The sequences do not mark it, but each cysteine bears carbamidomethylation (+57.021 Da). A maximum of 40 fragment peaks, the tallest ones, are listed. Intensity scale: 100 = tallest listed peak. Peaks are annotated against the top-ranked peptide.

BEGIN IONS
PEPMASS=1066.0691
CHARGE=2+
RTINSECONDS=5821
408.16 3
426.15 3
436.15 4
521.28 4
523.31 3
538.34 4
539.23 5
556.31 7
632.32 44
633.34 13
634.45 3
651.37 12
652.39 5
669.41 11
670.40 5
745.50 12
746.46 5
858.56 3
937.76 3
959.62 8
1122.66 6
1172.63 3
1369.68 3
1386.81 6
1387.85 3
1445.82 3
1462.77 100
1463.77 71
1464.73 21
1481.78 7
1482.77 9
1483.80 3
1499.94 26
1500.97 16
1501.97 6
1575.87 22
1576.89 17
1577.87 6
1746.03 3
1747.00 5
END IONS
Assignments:
mz,ion
436.15,y4
632.32,y6 +PV
745.50,y7 +L
858.56,y8 +L
959.62,y9 +T
1122.66,y10 +Y
1462.77,y13 +PNE
1575.87,y14 +L
1746.03,y16 +GL
937.76,y17(2+) +Q
556.31,b6
669.41,b7 +L
1172.63,b11
1386.81,b13 +TL
1499.94,b14 +L
1445.82,y13-17
426.15,b5-17
538.34,b6-18
539.23,b6-17
651.37,b7-18
1369.68,b13-17
1481.78,b14-18
1482.77,b14-17
633.34,y6 iso1
670.40,b7 iso1
746.46,y7 iso1
1387.85,b13 iso1
1463.77,y13 iso1
1483.80,b14-17 iso1
1500.97,b14 iso1
1576.89,y14 iso1
Candidates:
* SGLQGLLPNEYTLLPVSSDK [confident, 99%]
Modified residues: none | Elemental formula: C95H155N23O32 | Calculated monoisotopic mass: 2130.1208 Da | Mass error: +1.3 ppm | Organism: Mesomycoplasma hyopneumoniae | Order not fixed by the main ion series: S1-L3, G5-L6, P8-E10, P15-V16, S17-K20

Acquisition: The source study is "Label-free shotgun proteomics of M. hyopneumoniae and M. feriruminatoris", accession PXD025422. Species listed for the study: Mesomycoplasma hyopneumoniae 232 and Mycoplasma feriruminatoris. Sample details: strain: 232; material: cells; medium: Hayflick medium without glucose with 0.5% sodium pyruvate; time: 48 h growth. The digesting enzyme was trypsin. Which instrument and fragmentation? LTQ Orbitrap Velos and CID. Fragment tolerance: 0.5 m/z.